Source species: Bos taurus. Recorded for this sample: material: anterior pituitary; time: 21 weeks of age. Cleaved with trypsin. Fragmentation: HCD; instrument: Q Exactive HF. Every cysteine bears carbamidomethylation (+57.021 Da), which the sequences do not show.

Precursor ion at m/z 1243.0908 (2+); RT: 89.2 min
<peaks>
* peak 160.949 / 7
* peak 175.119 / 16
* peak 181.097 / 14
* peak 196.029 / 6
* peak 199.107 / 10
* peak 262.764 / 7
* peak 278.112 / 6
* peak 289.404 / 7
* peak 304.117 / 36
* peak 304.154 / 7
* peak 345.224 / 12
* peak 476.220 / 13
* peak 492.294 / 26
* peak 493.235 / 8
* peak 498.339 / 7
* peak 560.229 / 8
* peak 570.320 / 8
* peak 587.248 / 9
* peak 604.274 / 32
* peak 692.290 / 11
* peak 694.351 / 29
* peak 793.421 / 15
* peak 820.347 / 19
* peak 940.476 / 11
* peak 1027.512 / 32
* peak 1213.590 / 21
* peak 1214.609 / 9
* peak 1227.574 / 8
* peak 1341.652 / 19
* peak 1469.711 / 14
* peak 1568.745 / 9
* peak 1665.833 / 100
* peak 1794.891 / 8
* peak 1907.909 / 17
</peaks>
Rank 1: SEPTYNQPVQQWSFVSDFAVR
Estimated confidence: near certain, 99%
Mods: none | Elemental formula: C113H161N29O35 | Theoretical neutral mass: 2484.1710 Da | Explained intensity: 74% | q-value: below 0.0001
Fragment annotation: 175.119 y1+; 345.224 y3+; 492.294 y4+; 694.351 y6+; 793.421 y7+; 940.476 y8+; 1027.512 y9+; 1213.590 y10+; 1341.652 y11+; 1469.711 y12+; 1665.833 y14+; 1907.909 y16+; 692.290 b6+; 820.347 b7+; 560.229 b5-H2O+; 181.097 int PT-H2O; 199.107 int PT; 278.112 int YN; 604.274 int PTYNQ